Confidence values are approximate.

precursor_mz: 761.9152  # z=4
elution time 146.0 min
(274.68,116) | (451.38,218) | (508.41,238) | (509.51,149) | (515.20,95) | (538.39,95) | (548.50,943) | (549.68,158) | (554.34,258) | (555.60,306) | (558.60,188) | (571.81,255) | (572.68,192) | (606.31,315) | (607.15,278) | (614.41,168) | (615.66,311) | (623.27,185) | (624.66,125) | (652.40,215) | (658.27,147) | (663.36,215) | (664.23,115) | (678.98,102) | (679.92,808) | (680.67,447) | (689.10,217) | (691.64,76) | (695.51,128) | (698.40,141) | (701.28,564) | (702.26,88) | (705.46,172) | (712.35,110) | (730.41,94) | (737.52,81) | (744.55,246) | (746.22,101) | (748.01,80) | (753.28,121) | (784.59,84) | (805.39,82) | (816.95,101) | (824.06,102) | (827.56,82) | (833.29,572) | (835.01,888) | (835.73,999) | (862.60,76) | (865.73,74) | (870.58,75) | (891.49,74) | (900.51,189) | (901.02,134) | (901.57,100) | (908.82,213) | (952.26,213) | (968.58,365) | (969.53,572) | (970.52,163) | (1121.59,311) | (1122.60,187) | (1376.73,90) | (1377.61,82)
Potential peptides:
1. (tmtpro)-GFSGTFQLSFPYYPSPGVLFPK(tmtpro) (0.90)
PTMs: a TMTpro tag on the N-terminus and a TMTpro tag on K22; Formula: C137[13C]14H216N26[15N]4O36; Calculated mass: 3043.6345 Da; Precursor error: -0.9 ppm; Explained intensity: 23%; Bonds covered: 8 of 21; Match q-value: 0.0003; From protein: Heterochromatin protein 1-binding protein 3 (Hp1bp3, Q3TEA8); Organism: Mus musculus
Annotation: 548.50 [y2]; 835.01 [y12^2]; 451.38 [y1]; 952.26 [y14^2]; 908.82 [y13^2]; 900.51 [b13^2]; 549.68 [y2 isotope]; 695.51 [y3]; 274.68 [y2^2]; 1376.73 [b10]; 1377.61 [b10 isotope]; 737.52 [b11^2]; 891.49 [b13-18^2]

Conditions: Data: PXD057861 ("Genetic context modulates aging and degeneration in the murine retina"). Species sampled: Mus musculus. Recorded for this sample: material: retina; mixed conditions: nine mouse strains at 4, 12 and 18 months, both sexes, plus pooled carrier channel. Protein cleavage by trypsin. Mass spectrometer Orbitrap Eclipse, fragmentation CID. Low-resolution MS/MS; allow 0.5 m/z on fragment masses.